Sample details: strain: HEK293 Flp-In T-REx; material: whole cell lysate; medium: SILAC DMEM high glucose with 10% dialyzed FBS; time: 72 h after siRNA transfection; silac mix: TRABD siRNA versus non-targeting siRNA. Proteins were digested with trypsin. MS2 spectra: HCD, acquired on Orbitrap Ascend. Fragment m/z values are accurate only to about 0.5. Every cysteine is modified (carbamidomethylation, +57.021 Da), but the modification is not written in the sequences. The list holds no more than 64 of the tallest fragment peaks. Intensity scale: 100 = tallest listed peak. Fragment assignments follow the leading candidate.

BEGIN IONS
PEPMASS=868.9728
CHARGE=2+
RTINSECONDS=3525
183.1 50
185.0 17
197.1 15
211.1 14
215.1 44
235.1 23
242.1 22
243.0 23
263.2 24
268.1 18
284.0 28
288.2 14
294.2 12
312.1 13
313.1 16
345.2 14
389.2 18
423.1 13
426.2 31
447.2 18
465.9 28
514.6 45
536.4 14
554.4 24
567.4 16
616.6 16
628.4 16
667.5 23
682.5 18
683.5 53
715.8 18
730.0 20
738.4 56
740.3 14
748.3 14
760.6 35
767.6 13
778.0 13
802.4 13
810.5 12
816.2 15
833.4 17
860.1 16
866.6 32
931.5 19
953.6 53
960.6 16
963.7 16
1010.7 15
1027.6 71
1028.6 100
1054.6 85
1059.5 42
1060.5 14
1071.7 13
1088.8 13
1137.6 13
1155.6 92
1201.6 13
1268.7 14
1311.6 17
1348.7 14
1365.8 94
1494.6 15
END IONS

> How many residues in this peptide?
16 amino acid residues.

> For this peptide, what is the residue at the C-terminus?
Arginine, written R.

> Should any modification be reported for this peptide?
Reportable modification: yes; a heavy SILAC label on R16.

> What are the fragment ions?
y1 +R(+10) (185.0), y2 +G (242.1), y4 +IA (426.2), y5 +Q (554.4), y6 +L (667.5), y7 +A (738.4), y8 +Q (866.6), y9 +S (953.6), y10 +T (1054.6), y11 +T (1155.6), y12 +I (1268.7), y13 +P (1365.8), b2 +EL (243.0), b12 (1311.6), y5-H2O (536.4), a2 (215.1), b6 or y13^2+ (683.5), prec-H2O^2+ (860.1)

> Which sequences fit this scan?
{"ELEPITTSQALQIAGR(+10)": "99%"}

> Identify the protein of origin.
ATP-dependent RNA helicase SUPV3L1, mitochondrial (SUPV3L1, Q8IYB8), residues 455 to 470.

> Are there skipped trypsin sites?
No.